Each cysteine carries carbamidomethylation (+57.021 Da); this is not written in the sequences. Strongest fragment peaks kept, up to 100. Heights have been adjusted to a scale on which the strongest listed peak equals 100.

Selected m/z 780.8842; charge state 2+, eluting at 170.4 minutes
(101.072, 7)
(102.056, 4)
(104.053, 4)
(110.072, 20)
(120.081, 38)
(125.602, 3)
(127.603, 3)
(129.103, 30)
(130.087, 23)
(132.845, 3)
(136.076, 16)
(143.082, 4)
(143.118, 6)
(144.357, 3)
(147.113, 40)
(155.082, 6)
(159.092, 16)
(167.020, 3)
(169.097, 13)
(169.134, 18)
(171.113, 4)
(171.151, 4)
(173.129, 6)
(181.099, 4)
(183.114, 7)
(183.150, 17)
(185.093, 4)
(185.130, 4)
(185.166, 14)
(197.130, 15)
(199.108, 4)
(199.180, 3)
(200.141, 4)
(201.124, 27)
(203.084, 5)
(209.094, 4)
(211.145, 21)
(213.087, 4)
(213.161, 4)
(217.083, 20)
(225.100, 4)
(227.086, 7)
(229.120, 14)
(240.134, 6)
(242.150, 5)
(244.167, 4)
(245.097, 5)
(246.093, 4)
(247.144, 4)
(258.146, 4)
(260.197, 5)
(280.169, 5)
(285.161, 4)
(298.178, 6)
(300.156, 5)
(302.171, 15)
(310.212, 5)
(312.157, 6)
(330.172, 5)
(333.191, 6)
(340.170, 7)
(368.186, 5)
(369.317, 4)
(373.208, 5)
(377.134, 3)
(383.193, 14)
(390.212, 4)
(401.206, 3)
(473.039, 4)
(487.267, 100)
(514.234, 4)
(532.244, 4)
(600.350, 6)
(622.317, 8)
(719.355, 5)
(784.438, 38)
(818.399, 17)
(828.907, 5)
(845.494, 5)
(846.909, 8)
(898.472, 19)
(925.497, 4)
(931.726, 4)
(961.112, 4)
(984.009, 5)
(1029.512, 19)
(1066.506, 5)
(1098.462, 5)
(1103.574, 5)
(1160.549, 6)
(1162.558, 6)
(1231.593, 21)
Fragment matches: M immonium = 104.053; y1-H2O = 129.103; y1-NH3 = 130.087; y1 = 147.113; internal PG = 155.082; W immonium = 159.092; internal SL-CO = 173.129; internal SL-H2O = 183.114; internal LP-CO = 183.150; internal PS = 185.093; internal LA = 185.130; internal SL = 201.124; internal AM = 203.084; internal LP = 211.145; b2 = 217.083; internal N(deam)L = 229.120; internal MN = 246.093; internal PSL = 298.178; internal N(deam)LA = 300.156; a3 = 302.171; b3-H2O = 312.157; b3 = 330.172; y2 = 333.191; a4 = 373.208; internal MMN = 377.134; b4-H2O = 383.193; y3 = 390.212; b4 = 401.206; y4 = 487.267; b5-H2O = 514.234; b5 = 532.244; y5 = 600.350; y7 = 784.438; y8 = 898.472; y9 = 1029.512; y10 = 1160.549; y11 = 1231.593
Best match: TN(deam)LAMMNPSLPGWK (99%)
Elemental formula: C69H109N17O20S2 | Mass error: +4.0 ppm | Intensity explained: 59% | Protein match: Phosphoenolpyruvate carboxykinase, cytosolic [GTP] (PCK1, P35558) | Measured neutral mass: 1559.754 Da | Residues whose order the peaks leave open: T1-N2, P8-S9

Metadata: Taxonomy: Homo sapiens. Peptides were generated by digestion with trypsin. Fragmentation: HCD.